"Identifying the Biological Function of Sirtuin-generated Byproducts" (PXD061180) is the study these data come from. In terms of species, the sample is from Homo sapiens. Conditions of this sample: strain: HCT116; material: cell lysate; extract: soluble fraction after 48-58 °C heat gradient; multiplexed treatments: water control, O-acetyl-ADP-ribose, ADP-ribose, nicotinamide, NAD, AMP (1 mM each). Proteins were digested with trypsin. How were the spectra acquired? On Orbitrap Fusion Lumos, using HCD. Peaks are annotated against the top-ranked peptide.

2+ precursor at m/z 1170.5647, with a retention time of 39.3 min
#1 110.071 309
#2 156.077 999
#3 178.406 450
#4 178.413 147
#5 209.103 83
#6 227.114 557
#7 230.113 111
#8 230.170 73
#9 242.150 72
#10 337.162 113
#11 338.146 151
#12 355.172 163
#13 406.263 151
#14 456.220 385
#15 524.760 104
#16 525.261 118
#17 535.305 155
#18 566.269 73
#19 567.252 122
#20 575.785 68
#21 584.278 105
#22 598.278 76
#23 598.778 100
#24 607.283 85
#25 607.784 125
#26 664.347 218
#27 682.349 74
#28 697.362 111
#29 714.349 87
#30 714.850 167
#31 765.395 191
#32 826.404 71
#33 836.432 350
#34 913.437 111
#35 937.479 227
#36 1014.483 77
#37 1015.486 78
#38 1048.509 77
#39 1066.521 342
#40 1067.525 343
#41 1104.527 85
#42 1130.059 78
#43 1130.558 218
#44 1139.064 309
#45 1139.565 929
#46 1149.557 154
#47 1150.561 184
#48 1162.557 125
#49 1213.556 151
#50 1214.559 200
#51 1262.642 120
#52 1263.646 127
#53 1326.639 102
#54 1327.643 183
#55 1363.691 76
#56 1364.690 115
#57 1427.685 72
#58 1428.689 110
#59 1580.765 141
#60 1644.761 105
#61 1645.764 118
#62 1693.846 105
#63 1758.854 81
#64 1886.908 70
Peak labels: y1 156.077; y2 227.114; y4 456.220; b5 836.432; b7 isotope 1067.525; b7 1066.521; imm(H) 110.071; b6 937.479; b3 664.347; b8 isotope 1214.559; b4 765.395; b8-CH4SO isotope 1150.561; y3 355.172; b2 535.305; b8-CH4SO 1149.557; b1 406.263; b8 1213.556; y3-NH3 338.146; b9-CH4SO isotope 1263.646; y5-NH3 567.252; b9-CH4SO 1262.642; b10-CH4SO isotope 1364.690; y3-H2O 337.162; y6 697.362; int. QT 230.113; y8 913.437; b10 isotope 1428.689; y5 584.278; b9 1326.639; y2-H2O 209.103; y9 isotope 1015.486; y9 1014.483; b7-H2O 1048.509; b10-CH4SO 1363.691; y5-H2O 566.269; int. LQ 242.150; b10 1427.685; y7 826.404
Best hit: [TMTpro]-TEETATEM[Oxidation]LTSELQTQAH
Match confidence: 99%
Other contenders: none close
Modifications: a TMTpro tag on the N-terminus and oxidation on M8 | Formula: C90[13C]7H159N23[15N]2O39S | Calculated monoisotopic mass: 2339.1123 Da | Share of listed intensity explained: 63% | Bond coverage: 17 of 17 | Protein match: A-kinase anchor protein 12 (AKAP12, Q02952) | Position in protein: 1564-1581 | Protein's organism: Homo sapiens | Observed mass: 2339.115 Da | Cleavage: one end was not made by the enzyme